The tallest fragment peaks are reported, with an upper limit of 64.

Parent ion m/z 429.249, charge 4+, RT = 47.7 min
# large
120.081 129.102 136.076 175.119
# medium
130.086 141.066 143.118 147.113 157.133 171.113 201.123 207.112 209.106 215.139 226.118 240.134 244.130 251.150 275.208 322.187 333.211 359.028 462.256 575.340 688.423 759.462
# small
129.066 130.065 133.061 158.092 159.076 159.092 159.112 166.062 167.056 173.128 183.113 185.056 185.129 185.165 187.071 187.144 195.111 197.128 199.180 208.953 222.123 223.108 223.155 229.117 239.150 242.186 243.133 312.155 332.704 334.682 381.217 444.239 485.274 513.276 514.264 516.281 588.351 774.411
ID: VADQKAVDKAILESVK
Match confidence: 0.90
Explained intensity: 36% | Backbone bonds with an ion: 7 of 15 | Order not shown by the fragments: V1-A2, D3-K9, S14-V15
Assigned peaks:
129.102: y1-H2O
130.086: y1-NH3
143.118: a2
147.113: y1
171.113: b2
333.211: y3
462.256: y4
575.340: y5
688.423: y6
759.462: y7

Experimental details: Peptides were produced with trypsin as the protease. The instrument in this experiment was Q Exactive; ions were fragmented by HCD.